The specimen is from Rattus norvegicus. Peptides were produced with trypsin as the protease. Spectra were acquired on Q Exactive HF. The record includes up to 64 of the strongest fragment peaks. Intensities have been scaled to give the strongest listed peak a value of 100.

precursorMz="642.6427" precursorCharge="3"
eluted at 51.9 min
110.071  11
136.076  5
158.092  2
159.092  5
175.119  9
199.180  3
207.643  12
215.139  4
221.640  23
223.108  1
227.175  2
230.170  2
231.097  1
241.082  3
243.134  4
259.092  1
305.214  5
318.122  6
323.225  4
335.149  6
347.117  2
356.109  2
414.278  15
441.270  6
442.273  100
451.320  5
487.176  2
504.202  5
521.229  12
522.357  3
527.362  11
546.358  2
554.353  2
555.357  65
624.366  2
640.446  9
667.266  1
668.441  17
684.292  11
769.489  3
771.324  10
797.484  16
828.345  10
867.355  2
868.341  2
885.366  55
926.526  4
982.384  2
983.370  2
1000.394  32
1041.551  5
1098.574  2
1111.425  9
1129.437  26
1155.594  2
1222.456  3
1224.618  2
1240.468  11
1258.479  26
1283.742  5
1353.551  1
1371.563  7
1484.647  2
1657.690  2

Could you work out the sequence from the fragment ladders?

For the precursor at m/z 642.6427 in charge state 3+, the neutral mass is 1924.906 Da.

Series: y; read from: C-terminus; start: water plus a proton (19.018):
y1 175.119: +156.101 = R
y2 335.149: +160.030 = C(+57.02)
y3 521.229: +186.080 = W
y4 684.292: +163.063 = Y
y5 771.324: +87.032 = S
y6 828.345: +57.021 = G
y7 885.366: +57.021 = G
y8 1000.394: +115.028 = D
y9 1129.437: +129.043 = E
y10 1258.479: +129.042 = E
y11 1371.563: +113.084 = L/I
y12 1484.647: +113.084 = L/I
The whole peptide (MH+) lies 441.27 above the last y ion, matching H with the terminal +304.21

For the b series, read from the N-terminus and start from a proton (1.007):
b1 442.273: +441.266 = H with the terminal +304.21
b2 555.357: +113.084 = L/I
b3 668.441: +113.084 = L/I
b4 797.484: +129.043 = E
b5 926.526: +129.042 = E
b6 1041.551: +115.025 = D
b7 1098.574: +57.023 = G
b8 1155.594: +57.020 = G

This spectrum was matched to (tmtpro)-HLLEEDGGSYWC(cam)R, which has a computed mass of 1924.906 Da. Telling L from I takes more than these masses.

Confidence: 99%
Peak labels: 110.071 immonium H; 136.076 immonium Y; 158.092 y1-17; 159.092 immonium W; 175.119 y1; 199.180 int LL-28; 215.139 int LE-28; 221.640 b1(2+); 227.175 int LL; 231.097 int EE-28; 241.082 int EE-18; 243.134 int LE; 259.092 int EE; 305.214 whole tag; 318.122 y2-17; 335.149 y2; 347.117 int WC(cam); 414.278 a1; 442.273 b1; 504.202 y3-17; 521.229 y3; 527.362 a2; 555.357 b2; 640.446 a3; 667.266 y4-17; 668.441 b3; 684.292 y4; 769.489 a4; 771.324 y5; 797.484 b4; 828.345 y6; 867.355 y7-18; 868.341 y7-17; 885.366 y7; 926.526 b5; 982.384 y8-18; 983.370 y8-17; 1000.394 y8; 1041.551 b6; 1098.574 b7; 1111.425 y9-18; 1129.437 y9; 1155.594 b8; 1224.618 b9-18; 1240.468 y10-18; 1258.479 y10; 1353.551 y11-18; 1371.563 y11; 1484.647 y12